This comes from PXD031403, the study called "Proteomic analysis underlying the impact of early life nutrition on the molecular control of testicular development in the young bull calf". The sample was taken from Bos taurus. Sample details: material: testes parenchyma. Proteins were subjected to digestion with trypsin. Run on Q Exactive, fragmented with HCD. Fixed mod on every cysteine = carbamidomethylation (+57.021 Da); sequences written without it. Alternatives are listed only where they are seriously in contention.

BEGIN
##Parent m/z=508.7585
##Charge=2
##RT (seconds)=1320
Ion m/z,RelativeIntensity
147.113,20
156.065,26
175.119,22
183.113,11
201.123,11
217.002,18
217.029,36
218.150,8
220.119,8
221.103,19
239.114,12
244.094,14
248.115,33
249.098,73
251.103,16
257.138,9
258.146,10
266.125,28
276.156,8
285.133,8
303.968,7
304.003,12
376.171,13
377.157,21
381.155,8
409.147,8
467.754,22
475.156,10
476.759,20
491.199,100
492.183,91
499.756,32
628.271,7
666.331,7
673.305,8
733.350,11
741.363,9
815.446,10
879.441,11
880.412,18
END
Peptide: HTIEM[Oxidation]IEK (confident)
Molecular formula: C43H73N11O15S | Precursor mass error: +1.6 ppm | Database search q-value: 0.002 | From protein: PHD finger protein 3 (PHF3, A0AAA9T2E9) | Location: 1117-1124 | Observed mass: 1015.502 Da | Residues the ladder does not order: I3-M5
Fragment matches: 499.756 [prec-H2O++]; 476.759 [prec-CH4SO++]; 147.113 [y1]; 221.103 [b2-H2O]; 239.114 [b2]; 879.441 [y7]; 258.146 [y2-H2O]; 815.446 [y7-CH4SO]; 741.363 [b6]; 276.156 [y2]; 628.271 [b5]